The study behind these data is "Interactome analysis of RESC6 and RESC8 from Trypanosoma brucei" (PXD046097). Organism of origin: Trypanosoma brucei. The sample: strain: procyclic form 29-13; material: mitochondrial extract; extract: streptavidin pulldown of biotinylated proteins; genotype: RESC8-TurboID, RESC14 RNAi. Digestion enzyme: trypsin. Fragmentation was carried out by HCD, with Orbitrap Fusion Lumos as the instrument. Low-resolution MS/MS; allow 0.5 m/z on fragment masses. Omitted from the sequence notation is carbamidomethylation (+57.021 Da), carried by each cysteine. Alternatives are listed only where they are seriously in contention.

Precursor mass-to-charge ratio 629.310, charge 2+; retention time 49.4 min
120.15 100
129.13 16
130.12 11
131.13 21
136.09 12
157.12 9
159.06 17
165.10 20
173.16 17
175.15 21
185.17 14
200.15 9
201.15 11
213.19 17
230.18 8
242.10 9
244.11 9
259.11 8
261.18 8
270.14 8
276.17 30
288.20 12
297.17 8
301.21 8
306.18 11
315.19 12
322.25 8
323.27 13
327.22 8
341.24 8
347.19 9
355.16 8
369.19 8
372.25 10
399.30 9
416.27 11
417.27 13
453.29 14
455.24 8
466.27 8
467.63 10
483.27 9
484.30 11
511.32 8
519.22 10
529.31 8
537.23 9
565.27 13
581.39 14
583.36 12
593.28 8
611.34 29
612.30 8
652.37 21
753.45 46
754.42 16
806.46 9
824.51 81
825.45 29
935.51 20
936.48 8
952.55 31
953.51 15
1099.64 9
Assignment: SAFQATAQMFR
How sure: confident, 99%
Elemental formula: C55H84N16O16S | Intensity explained: 53% | Backbone bonds with an ion: 9 of 10
Peak assignments:
- immonium F, 120.15
- a2, 131.13
- y1-H2O, 157.12
- b2, 159.06
- y1, 175.15
- b3-H2O, 288.20
- b3, 306.18
- y2, 322.25
- b4-H2O, 416.27
- b4-NH3, 417.27
- y3, 453.29
- y4, 581.39
- y5, 652.37
- y6, 753.45
- y6+i, 754.42
- y7-H2O, 806.46
- y7, 824.51
- y7+i, 825.45
- y8-NH3, 935.51
- y8, 952.55
- y8+i, 953.51
- y9, 1099.64